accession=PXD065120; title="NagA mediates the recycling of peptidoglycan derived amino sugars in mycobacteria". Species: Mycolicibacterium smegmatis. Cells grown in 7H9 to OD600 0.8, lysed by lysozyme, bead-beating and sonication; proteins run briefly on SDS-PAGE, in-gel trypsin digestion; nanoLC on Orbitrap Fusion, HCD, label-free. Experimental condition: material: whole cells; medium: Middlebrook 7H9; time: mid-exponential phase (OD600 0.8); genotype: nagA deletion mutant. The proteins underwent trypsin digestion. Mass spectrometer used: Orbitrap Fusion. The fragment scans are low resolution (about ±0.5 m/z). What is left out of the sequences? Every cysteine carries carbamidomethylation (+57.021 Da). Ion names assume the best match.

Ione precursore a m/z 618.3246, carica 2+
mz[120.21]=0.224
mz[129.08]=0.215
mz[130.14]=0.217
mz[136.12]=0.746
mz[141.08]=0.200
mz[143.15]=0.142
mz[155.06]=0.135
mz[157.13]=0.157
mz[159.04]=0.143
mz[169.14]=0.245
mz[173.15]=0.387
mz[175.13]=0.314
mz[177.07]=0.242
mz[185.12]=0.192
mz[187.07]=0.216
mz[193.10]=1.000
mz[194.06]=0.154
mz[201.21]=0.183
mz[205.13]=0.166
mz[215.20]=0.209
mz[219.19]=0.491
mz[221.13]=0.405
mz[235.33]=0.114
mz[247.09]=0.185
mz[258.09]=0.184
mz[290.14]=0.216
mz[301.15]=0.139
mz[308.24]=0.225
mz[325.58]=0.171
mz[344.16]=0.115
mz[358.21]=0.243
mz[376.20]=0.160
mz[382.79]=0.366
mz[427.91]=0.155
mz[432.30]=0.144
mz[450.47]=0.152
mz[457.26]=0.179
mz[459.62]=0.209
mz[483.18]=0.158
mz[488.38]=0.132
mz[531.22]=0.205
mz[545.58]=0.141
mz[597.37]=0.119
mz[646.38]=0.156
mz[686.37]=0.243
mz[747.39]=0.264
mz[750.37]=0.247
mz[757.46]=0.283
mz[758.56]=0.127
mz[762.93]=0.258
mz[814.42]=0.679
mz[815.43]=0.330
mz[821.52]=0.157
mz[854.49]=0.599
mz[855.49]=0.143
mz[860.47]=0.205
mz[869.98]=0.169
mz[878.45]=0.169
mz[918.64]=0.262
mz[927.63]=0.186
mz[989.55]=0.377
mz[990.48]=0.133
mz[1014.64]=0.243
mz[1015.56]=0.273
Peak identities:
175.13: y1
531.22: y4
646.38: y5
747.39: y6
860.47: y7
989.55: y8
247.09: b2
376.20: b3
157.13: y1-H2O
344.16: y2-NH3
358.21: b3-H2O
219.19: a2
159.04: imm(W)
990.48: y8 iso1
Call: FVELTDAVWR - confident
Chemical formula: C58H86N14O16 | Monoisotopic mass: 1234.6346 Da | Share of listed intensity explained: 20% | Bonds covered: 6 of 9 | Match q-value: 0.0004 | Species: Mycolicibacterium smegmatis | Measured neutral mass: 1234.635 Da | Residues whose order the peaks leave open: F1-V2, A7-W9